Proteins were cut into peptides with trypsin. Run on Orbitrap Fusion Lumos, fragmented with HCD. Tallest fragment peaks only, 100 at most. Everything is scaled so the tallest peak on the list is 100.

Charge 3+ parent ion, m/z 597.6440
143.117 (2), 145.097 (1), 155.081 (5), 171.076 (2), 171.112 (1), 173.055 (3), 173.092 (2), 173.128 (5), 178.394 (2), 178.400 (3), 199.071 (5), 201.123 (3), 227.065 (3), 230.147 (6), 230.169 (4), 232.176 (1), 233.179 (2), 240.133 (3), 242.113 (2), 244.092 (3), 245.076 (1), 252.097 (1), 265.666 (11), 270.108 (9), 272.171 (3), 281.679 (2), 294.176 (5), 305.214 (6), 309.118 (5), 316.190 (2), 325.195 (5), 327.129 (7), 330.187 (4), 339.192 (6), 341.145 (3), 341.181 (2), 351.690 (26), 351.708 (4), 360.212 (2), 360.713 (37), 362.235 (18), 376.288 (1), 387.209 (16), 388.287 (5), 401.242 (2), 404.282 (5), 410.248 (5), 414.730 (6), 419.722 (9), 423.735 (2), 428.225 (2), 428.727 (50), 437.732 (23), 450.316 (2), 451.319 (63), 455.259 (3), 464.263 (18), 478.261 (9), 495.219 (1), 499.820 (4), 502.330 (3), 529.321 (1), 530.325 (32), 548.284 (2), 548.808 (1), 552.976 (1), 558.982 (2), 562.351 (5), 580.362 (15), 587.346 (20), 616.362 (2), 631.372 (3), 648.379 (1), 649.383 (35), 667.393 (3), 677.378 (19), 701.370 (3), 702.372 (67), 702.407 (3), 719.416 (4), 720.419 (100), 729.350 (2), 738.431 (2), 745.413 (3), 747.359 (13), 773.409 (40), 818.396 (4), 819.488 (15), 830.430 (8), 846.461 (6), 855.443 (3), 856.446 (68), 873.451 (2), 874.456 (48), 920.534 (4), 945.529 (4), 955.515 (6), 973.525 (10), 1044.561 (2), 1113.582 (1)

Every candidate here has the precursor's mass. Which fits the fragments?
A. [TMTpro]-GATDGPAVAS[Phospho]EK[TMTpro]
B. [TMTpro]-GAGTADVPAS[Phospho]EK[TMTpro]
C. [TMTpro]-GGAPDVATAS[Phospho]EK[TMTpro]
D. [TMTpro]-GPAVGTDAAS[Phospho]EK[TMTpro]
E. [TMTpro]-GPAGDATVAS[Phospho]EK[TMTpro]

Final answer: E, [TMTpro]-GPAGDATVAS[Phospho]EK[TMTpro]. For the b and y ions, the match counts are 8 for A, 7 for B, 9 for C, 8 for D and 12 for E.

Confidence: 0.99
Fragment matches:
internal-VA-CO 143.12
internal-AT-CO 145.10
internal-AT-H2O 155.08
internal-VA 171.11
internal-GD 173.06
internal-AT 173.09
internal-TV-CO 173.13
internal-TV 201.12
internal-AGD 244.09
y2-H2O^2 281.68
whole tag 305.21
y3-H3PO4^2 325.20
internal-PAGD 341.15
y4-H3PO4^2 360.71
b1 362.24
y5-H3PO4^2 410.25
y1 451.32
a3 502.33
b3 530.33
y2-H2O 562.35
y2 580.36
b4 587.35
y3-H3PO4 649.38
b5 702.37
y4-H3PO4 720.42
y3-H2O 729.35
a6 745.41
y3 747.36
b6 773.41
y4 818.40
y5-H3PO4 819.49
a7 846.46
b7-H2O 856.45
b7 874.46
y6-H3PO4 920.53
a8 945.53
b8-H2O 955.52
b8 973.53
b9 1044.56
b10-H3PO4 1113.58